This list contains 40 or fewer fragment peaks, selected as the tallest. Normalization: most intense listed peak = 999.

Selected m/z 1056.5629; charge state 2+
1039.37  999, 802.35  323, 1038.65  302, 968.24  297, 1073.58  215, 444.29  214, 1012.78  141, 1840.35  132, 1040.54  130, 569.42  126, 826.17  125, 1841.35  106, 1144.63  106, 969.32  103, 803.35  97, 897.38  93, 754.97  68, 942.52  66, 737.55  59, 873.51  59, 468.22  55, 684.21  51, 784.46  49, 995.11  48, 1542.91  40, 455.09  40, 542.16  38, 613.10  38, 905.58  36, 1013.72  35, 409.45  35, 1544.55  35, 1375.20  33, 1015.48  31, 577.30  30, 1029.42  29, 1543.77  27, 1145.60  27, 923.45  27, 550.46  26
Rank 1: [+42.0106]-AAATNAAAAAAAAPAPAPATPVPR
Conf.: very high
Alternative assignments: nothing close
Modified residues: acetylation on the N-terminus
Precursor mass error: -0.5 ppm
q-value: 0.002
Neutral mass: 2111.111 Da
Explained peaks:
m/z 468.22: y4+
m/z 542.16: b6+
m/z 569.42: y5+
m/z 613.10: b7+
m/z 684.21: b8+
m/z 737.55: y7+
m/z 826.17: b10+
m/z 897.38: b11+
m/z 905.58: y9+
m/z 968.24: b12+
m/z 969.32: b12+ iso1
m/z 1039.37: b13+
m/z 1040.54: b13+ iso1
m/z 1073.58: y11+
m/z 1144.63: y12+
m/z 1145.60: y12+ iso1

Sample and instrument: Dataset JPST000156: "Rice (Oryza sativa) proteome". Origin (species): Oryza sativa. Experimental condition: material: undifferentiated cultured cells; extract: tryptic digest. Enzyme: trypsin. Which instrument? LTQ Orbitrap. Fragment masses are of low resolution, good to about 0.5 m/z.